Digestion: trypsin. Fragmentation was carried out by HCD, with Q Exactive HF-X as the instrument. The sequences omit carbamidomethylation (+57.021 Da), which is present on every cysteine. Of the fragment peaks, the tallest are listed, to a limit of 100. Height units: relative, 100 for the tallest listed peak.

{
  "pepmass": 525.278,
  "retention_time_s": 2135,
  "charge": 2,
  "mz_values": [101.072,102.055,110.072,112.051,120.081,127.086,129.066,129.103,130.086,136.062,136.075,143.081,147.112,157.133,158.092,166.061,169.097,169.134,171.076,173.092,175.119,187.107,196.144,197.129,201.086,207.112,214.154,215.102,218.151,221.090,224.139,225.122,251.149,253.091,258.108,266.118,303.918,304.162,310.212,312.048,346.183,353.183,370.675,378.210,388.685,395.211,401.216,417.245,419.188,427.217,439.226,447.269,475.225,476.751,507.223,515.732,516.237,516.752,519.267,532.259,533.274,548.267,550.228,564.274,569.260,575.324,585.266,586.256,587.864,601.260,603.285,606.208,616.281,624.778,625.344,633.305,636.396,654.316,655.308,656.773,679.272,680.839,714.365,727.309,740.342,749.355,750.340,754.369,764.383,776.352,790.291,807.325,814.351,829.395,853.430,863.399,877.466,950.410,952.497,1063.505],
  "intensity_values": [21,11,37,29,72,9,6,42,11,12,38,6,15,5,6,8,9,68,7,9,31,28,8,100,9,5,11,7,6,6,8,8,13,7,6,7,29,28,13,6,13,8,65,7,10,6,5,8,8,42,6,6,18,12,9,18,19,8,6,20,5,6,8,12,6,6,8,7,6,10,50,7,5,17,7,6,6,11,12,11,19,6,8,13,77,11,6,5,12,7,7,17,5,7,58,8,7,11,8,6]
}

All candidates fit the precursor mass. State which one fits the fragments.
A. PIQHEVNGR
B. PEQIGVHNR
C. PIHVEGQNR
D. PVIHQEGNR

Option D, PVIHQEGNR. How many b and y ions match? 4 for A, 3 for B, 6 for C and 15 for D.

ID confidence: near certain, 99%
Fragment ions: immonium Q = 101.072, immonium E = 102.055, immonium H = 110.072, y1-NH3 = 158.092, a2 = 169.134, y1 = 175.119, b2 = 197.129, b4++ = 224.139, int IH = 251.149, int QE = 258.108, b3 = 310.212, y3 = 346.183, y6++ = 370.675, y7++ = 427.217, b4 = 447.269, y4 = 475.225, y8++ = 476.751, b5 = 575.324, y5-H2O = 585.266, y5-NH3 = 586.256, y5 = 603.285, y6 = 740.342, y7 = 853.430, y8 = 952.497